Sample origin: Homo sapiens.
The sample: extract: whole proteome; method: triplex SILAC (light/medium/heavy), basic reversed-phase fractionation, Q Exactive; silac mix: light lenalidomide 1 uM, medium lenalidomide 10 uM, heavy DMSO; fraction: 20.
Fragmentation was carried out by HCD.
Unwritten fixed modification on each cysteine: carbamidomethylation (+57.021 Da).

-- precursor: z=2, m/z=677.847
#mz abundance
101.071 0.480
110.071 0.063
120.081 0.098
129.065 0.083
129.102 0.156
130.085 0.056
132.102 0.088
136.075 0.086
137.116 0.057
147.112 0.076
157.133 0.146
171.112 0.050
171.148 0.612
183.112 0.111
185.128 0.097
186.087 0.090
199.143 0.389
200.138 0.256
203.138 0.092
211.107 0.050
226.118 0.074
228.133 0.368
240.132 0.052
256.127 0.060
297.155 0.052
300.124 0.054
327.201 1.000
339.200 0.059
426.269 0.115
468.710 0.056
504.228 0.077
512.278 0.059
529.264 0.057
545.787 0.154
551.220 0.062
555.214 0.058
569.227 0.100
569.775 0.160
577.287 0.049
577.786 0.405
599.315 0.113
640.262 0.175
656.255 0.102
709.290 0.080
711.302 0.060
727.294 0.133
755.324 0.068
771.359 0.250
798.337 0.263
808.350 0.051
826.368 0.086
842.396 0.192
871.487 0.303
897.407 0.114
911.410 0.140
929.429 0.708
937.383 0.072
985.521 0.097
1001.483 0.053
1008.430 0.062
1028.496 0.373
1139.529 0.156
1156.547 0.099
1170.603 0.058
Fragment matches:
b3+: 327.201
y10+: 929.429
a2+: 171.148
imm(Q): 101.071
b2+: 199.143
y11+: 1028.496
VQ internal: 228.133
VQ-CO internal: 200.138
y8+: 771.359
y9+: 842.396
y12-H2O++: 569.775
y12-NH3+: 1139.529
y10-H2O+: 911.410
b4+: 426.269
y6+: 599.315
y12+: 1156.547
y2-H2O+: 185.128
y2+: 203.138
y1+: 132.102
AG internal: 129.065
imm(H): 110.071
y5+: 512.278
Proposed peptide: VVQVSAGDSHTAAL
Match probability: 0.99
Chemical formula: C57H95N17O21 | Share of listed intensity explained: 59% | Measured neutral mass: 1353.679 Da | Residues the ladder does not order: G7-D8, H10-A12